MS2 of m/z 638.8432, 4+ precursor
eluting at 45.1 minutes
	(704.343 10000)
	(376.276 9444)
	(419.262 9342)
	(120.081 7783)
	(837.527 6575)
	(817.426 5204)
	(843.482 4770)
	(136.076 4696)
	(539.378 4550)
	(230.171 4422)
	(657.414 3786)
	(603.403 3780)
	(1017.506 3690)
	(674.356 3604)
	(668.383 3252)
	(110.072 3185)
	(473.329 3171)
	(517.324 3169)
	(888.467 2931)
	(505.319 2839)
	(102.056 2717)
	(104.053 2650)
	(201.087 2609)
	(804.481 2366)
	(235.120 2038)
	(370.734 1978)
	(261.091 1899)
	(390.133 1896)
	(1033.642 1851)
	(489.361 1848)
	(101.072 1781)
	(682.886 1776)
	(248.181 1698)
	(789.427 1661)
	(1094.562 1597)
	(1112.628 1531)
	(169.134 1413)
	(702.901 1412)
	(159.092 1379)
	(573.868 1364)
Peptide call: (tmt)-SQDSGIAEMEELPVPHNIK(tmt)
Probability correct: 99%
Also possible: none
Mods: a TMT 6/10/11-plex tag on the N-terminus and a TMT 6/10/11-plex tag on K19
Molecular formula: C105[13C]8H184N26[15N]2O36S
Monoisotopic mass: 2551.3358 Da
Bond coverage: 12 of 18
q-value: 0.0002
Precursor neutral mass: 2551.344 Da
Residues the ladder does not order: S1-G5, P13-V14
Marked peaks: 101.072 = imm. Q | 102.056 = imm. E | 104.053 = imm. M | 110.072 = imm. H | 201.087 = int(AE) | 230.171 = tag ion | 235.120 = int(PH) | 261.091 = int(EM) | 370.734 = y4++ | 376.276 = y1 | 390.133 = int(EME) | 419.262 = y5++ | 489.361 = y2 | 517.324 = y7++ | 573.868 = y8++ | 603.403 = y3 | 702.901 = y10++ | 704.343 = b5 | 789.427 = a6 | 817.426 = b6 | 837.527 = y5 | 888.467 = b7 | 1017.506 = b8 | 1033.642 = y7

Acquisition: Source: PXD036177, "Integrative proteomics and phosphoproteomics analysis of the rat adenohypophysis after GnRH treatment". Biological source: Rattus norvegicus. Peptides were generated by digestion with trypsin. The instrument was Q Exactive HF, and the fragmentation method was HCD.